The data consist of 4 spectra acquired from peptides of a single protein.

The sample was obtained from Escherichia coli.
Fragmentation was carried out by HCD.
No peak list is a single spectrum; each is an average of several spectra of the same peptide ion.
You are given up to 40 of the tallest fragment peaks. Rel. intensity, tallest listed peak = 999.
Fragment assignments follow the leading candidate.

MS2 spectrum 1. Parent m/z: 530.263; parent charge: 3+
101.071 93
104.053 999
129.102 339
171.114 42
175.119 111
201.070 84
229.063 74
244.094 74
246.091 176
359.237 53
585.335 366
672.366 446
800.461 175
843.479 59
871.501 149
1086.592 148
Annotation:
y1	175.119
y3	359.237
y5	585.335
y6	672.366
y7	800.461
y8	871.501
y10	1086.592
b2	246.091
b2-NH3	229.063
int. NE	244.094
imm(Q)	101.071
imm(M)	104.053
Peptide call: MNEQSQAKSPEALR
Certainty: confident, 99%

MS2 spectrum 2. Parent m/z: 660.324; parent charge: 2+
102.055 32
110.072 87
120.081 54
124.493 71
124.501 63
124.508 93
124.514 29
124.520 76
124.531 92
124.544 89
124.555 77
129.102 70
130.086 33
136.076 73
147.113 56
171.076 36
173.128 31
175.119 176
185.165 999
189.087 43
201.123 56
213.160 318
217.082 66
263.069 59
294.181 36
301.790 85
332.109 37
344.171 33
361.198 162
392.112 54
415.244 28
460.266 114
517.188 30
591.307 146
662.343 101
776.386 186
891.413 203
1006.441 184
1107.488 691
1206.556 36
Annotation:
y1	175.119
y2	361.198
y3	460.266
y4	591.307
y5	662.343
y6	776.386
y7	891.413
y8	1006.441
y9	1107.488
y10	1206.556
b2	213.160
y2-NH3	344.171
a2	185.165
int. VT-CO	173.128
int. TD-CO	189.087
int. VT	201.123
int. TD	217.082
int. TDD	332.109
Peptide call: LVTDDNAMVWR
Certainty: confident, 99%

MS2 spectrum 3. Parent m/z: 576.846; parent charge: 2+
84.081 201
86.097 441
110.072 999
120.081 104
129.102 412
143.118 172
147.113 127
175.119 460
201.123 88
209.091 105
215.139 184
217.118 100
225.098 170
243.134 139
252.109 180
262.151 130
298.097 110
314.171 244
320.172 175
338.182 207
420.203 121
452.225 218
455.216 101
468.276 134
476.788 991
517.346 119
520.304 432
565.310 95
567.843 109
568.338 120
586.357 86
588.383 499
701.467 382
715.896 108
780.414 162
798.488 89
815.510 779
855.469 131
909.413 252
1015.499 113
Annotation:
y1	175.119
y4	517.346
y5	588.383
y6	701.467
y7	815.510
y8++	476.788
y9++	520.304
b2	201.123
b3	338.182
b4	452.225
b5	565.310
y7-NH3	798.488
y8-NH3++	468.276
b3-H2O	320.172
precursor-H2O++	567.843
precursor-NH3++	568.338
int. TL	215.139
int. SH	225.098
int. HN	252.109
imm(K-NH3)	84.081
imm(L/I)	86.097
imm(H)	110.072
Peptide call: LSHNIATLKR
Certainty: confident, 99%

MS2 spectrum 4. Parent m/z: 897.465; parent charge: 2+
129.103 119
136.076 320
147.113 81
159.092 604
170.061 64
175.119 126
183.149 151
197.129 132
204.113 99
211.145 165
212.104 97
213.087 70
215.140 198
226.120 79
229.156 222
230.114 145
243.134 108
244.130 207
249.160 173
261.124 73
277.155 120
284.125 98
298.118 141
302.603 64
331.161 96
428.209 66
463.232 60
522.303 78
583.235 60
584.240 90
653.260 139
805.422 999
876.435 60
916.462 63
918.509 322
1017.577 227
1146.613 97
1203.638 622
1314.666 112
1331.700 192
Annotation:
y1	175.119
y4	522.303
y7	805.422
y8	918.509
y9	1017.577
y10	1146.613
y11	1203.638
y12	1331.700
b2	277.155
b3	463.232
b7	876.435
y12-NH3	1314.666
a2	249.160
int. IP-CO	183.149
int. IP	211.145
int. EI-CO	215.140
int. EI	243.134
int. PGE	284.125
imm(Y)	136.076
imm(W)	159.092
Peptide call: LYWQGEVIPGEISFR
Certainty: confident, 99%

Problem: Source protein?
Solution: Iron-sulfur cluster carrier protein (mrp, P0AF08).

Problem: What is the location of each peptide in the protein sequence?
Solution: MNEQSQAKSPEALR (1-14), LSHNIATLKR (87-96), LVTDDNAMVWR (186-196), LYWQGEVIPGEISFR (353-367).

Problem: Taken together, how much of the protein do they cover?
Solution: The covered part amounts to 50 of 369 residues (14%).